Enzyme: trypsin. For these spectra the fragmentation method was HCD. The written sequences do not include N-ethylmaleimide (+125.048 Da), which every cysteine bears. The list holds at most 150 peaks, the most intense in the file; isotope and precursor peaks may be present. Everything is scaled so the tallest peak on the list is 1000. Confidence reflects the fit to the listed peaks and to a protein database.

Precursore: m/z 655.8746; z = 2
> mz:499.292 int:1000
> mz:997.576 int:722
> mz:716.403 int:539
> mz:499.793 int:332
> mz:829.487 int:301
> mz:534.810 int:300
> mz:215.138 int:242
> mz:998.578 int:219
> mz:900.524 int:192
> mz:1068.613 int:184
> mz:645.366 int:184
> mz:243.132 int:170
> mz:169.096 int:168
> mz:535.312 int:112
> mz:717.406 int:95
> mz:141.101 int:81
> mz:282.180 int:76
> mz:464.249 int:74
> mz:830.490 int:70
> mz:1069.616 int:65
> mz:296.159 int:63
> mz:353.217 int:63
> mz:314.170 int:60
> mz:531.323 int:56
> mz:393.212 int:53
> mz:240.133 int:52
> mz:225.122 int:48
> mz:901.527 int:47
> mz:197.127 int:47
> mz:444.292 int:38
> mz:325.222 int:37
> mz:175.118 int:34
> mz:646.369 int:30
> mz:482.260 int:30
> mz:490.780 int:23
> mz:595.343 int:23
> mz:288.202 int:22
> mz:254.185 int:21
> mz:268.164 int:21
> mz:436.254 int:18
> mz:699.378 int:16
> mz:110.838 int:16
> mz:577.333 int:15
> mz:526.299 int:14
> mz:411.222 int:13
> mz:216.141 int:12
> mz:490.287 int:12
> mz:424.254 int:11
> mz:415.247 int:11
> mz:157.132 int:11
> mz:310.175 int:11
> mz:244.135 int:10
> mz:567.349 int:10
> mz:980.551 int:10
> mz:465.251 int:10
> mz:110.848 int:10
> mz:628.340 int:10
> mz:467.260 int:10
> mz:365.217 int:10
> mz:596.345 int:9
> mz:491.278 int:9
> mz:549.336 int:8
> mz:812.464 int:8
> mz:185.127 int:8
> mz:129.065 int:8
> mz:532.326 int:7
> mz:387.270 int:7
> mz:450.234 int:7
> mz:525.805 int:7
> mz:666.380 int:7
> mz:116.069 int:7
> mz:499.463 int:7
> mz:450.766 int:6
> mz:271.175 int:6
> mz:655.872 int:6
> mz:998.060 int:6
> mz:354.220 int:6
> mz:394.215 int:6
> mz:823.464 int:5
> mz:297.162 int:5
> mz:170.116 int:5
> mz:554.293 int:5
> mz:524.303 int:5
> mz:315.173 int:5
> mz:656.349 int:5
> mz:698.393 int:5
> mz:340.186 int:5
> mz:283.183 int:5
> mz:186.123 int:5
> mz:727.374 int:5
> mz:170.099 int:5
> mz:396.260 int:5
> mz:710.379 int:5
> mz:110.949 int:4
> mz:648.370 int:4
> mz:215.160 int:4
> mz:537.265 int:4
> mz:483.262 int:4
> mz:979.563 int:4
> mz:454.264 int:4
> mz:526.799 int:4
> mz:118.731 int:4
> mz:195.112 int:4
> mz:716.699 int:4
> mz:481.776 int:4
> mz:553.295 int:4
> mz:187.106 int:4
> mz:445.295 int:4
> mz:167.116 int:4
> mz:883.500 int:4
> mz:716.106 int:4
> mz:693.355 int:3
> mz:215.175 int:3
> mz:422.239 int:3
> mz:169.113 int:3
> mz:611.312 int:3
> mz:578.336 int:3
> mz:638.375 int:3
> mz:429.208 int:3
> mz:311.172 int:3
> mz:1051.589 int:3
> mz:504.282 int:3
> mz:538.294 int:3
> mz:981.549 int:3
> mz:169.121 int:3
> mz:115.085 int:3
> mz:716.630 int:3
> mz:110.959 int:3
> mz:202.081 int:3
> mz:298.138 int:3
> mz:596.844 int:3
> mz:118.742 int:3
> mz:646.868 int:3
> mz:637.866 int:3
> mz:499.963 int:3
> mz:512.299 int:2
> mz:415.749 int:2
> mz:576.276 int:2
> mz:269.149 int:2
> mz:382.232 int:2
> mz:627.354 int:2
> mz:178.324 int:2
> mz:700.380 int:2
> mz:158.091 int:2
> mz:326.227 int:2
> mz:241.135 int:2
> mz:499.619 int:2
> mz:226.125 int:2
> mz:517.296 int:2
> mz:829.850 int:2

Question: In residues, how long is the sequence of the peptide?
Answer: Length: 13 residues.

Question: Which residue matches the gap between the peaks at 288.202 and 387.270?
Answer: Between the peaks lies a gap of 99.068, matching valine (V), for which the residue mass is 99.068.

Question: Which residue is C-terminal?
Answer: Arginine [R].

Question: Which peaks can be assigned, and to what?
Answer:
y1 +R	175.12
y2 +L	288.20
y3 +V	387.27
y4 +G	444.29
y5 +S	531.32
y6 +N	645.37
y7 +A	716.40
y8 +I	829.49
y8^2	415.25
y9 +A	900.52
y9^2	450.77
y10 +P	997.58
y10^2	499.29
y11 +A	1068.61
y11^2	534.81
b2 +EI	243.13
b3 +A	314.17
b4 +P	411.22
b5 +A	482.26
b6 +I	595.34
b7 +A	666.38
y1-NH3	158.09
y2-NH3	271.18
y6-H2O	627.35
y6-NH3	628.34
y7-H2O	698.39
y7-NH3	699.38
y8-NH3	812.46
y9-NH3	883.50
y10-H2O	979.56
y10-NH3	980.55
y10-H2O^2	490.29
y10-NH3^2	490.78
y11-NH3	1051.59
y11-H2O^2	525.81
y11-NH3^2	526.30
b2-H2O	225.12
b3-H2O	296.16
b4-H2O	393.21
b5-H2O	464.25
b6-H2O	577.33
b7-H2O	648.37
a2	215.14
a5	454.26
a6	567.35
parent^2	655.87
int(AP-CO)	141.10
int(IA-CO)	157.13
int(AP)	169.10
int(IA)	185.13
int(NS)	202.08
int(APA)	240.13
int(IAP)	282.18
int(IAPA)	353.22
int(PAIAN)	467.26
int(PAIANS)	554.29
int(AP) iso1	170.10
a2 iso1	216.14
b2-H2O iso1	226.13
int(APA) iso1	241.14
b2 iso1	244.14
int(IAP) iso1	283.18
b3-H2O iso1	297.16
b3 iso1	315.17
int(IAPA) iso1	354.22
b4-H2O iso1	394.22
y8^2 iso1	415.75
y4 iso1	445.30
b5-H2O iso1	465.25
b5 iso1	483.26
y10-NH3^2 iso1	491.28
y10^2 iso1	499.79
y11-NH3^2 iso1	526.80
y5 iso1	532.33
y11^2 iso1	535.31
b6-H2O iso1	578.34
b6 iso1	596.35
y6 iso1	646.37
y7-NH3 iso1	700.38
y7 iso1	717.41
y8 iso1	830.49
y9 iso1	901.53
y10-NH3 iso1	981.55
y10 iso1	998.58
y11 iso1	1069.62

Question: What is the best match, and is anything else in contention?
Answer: EIAPAIANSGVLR (very high)

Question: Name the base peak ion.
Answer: The ion y10^2 accounts for m/z 499.292: the last 10 residues (PAIANSGVLR), charge 2+.

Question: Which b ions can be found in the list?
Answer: b2, b3, b4, b5, b6 and b7.